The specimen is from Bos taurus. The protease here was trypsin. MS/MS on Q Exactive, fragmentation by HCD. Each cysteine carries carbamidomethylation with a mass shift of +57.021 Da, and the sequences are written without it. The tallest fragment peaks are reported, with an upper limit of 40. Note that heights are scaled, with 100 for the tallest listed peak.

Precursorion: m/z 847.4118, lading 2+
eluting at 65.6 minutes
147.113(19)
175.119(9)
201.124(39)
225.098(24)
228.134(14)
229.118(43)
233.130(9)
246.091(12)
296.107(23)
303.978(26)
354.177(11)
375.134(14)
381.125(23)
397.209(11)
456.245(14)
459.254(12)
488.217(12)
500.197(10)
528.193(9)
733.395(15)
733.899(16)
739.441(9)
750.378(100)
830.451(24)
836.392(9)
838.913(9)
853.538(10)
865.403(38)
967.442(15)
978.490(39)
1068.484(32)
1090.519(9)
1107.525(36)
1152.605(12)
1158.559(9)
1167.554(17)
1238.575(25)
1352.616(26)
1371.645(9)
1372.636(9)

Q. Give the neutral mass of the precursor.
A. 1692.809 Da, i.e. (m/z − 1.00728) × 2.

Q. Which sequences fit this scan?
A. EVINMELDPQQSYK - 99%

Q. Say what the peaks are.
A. y1 at 147.113 | a2 at 201.124 | int IN at 228.134 | b2 at 229.118 | int NM at 246.091 | int PQQ at 354.177 | int NME at 375.134 | y3 at 397.209 | b4 at 456.245 | int INME at 488.217 | y6 at 750.378 | y7 at 865.403 | y8 at 978.490 | y9 at 1107.525 | y10 at 1238.575 | y11 at 1352.616
Likely also present: CYGFVTMSTAEEATK (2+, m/z 847.87): b3 at 381.125 | b4 at 528.193 | y9 at 967.442 | y10 at 1068.484 | y11 at 1167.554 | y13 at 1371.645